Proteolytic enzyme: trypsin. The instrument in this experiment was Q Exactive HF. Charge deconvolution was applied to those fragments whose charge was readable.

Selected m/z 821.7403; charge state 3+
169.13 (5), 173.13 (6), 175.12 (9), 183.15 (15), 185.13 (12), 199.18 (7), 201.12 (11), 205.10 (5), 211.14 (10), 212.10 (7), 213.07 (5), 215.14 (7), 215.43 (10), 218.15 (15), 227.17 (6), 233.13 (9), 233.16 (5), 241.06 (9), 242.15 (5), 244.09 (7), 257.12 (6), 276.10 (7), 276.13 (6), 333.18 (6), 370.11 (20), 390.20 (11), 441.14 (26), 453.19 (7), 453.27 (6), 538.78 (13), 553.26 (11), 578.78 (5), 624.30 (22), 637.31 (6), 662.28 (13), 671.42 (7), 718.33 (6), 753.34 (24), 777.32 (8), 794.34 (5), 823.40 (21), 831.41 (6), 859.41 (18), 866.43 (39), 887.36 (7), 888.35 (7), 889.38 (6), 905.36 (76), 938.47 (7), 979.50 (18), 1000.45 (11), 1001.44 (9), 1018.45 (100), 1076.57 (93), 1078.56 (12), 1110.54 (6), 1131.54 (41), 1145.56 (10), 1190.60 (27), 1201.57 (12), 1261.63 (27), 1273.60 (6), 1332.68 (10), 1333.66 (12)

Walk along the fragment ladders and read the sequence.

The precursor ion at m/z 821.7403 carries charge 3+, so its neutral mass is 2462.199 Da.

y ions, from the C-terminus, starting at water plus a proton (19.018):
y2 218.15: +199.13 = a gap that may be A + K (this step gives no order)
y3 333.18: +115.03 = possibly D
y4 390.20: +57.02 = G
y5 553.26: +163.06 = Y
y6 624.30: +71.04 = A
y7 753.34: +129.04 = E
y8 866.43: +113.09 = L/I
y9 979.50: +113.07 = L/I
y10 1076.57: +97.07 = P
y11 1190.60: +114.03 = N
y12 1261.63: +71.03 = A
y13 1332.68: +71.05 = A
MH+ - last y ion: 1130.53 = a gap, left open

b ladder, read from the N-terminal end, beginning with a proton (1.007):
b2 276.10: +275.09 = a gap that may be M(+15.99) + Q (this step gives no order)
b? 662.28: +386.18 = a gap, left open
b? 777.32: +115.04 = D
b? 905.36: +128.04 = Q
b? 1018.45: +113.09 = L/I
b? 1131.54: +113.09 = L/I
b? 1273.60: +142.06 = possibly A + A

Sequence with mass gaps: [275.09][386.18]DQLLAANPLLEAYG[115.03][199.13]. Each L may be isoleucine.

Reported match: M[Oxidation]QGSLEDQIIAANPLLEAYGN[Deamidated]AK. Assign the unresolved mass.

M[Oxidation]Q weighs 275.094, for the gap of 275.09.
GSLE weighs 386.180, for the gap of 386.18.
N[Deamidated] weighs 115.027, for the gap of 115.03.
AK weighs 199.132, for the gap of 199.13.
Whole peptide: calculated 2462.200 Da, measured 2462.199.

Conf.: secure
Peaks accounted for: 218.15 y2; 333.18 y3; 390.20 y4; 553.26 y5; 624.30 y6; 753.34 y7; 866.43 y8; 979.50 y9; 1076.57 y10; 538.78 y10²⁺; 1190.60 y11; 1261.63 y12; 1332.68 y13; 276.10 b2; 662.28 b6; 777.32 b7; 905.36 b8; 1018.45 b9; 1131.54 b10; 1273.60 b12; 201.12 y2-NH3; 212.10 b2-CH4SO; 887.36 b8-H2O; 888.35 b8-NH3; 1000.45 b9-H2O; 1001.44 b9-NH3; 183.15 int(PL-CO); 185.13 int(IA); 199.18 int(II-CO); 211.14 int(PL); 227.17 int(II); 242.15 int(QI); 244.09 int(DQ); 257.12 int(AAN); 453.27 int(PLLE)